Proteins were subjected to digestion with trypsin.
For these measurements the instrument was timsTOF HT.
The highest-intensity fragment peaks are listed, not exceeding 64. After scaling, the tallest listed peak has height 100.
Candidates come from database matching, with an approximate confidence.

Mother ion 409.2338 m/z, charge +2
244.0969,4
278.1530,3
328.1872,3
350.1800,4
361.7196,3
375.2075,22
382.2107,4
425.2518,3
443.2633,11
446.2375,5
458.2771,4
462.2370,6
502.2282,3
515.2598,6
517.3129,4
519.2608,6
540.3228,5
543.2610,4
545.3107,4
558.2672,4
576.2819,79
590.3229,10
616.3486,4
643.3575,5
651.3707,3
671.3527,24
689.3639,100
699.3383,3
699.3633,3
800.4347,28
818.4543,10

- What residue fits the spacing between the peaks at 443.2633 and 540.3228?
  Subtraction gives 97.0595, which matches the residue mass of proline (P) (97.0528).

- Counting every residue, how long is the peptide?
  8 residues in total.

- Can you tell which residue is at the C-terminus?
  Lysine, symbol K.

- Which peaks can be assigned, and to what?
  y2 at 278.15, y3 at 375.21, b5-H2O at 425.25, b5 at 443.26, y4 at 462.24, y5-NH3 at 502.23, y5 at 519.26, b6 at 540.32, y6-H2O at 558.27, y6 at 576.28, a7 at 643.36, b7 at 671.35, y7 at 689.36

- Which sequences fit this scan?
  KLGGSPMK (confidence 0.99)

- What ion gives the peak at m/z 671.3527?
  What appears at m/z 671.3527 is b7, namely the first 7 residues (KLGGSPM), charge 1+.

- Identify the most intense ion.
  m/z: 689.3639 | Ion: y7 | Description: the last 7 residues (LGGSPMK), charge 1+

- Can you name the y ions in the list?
  y2, y3, y4, y5, y6 and y7.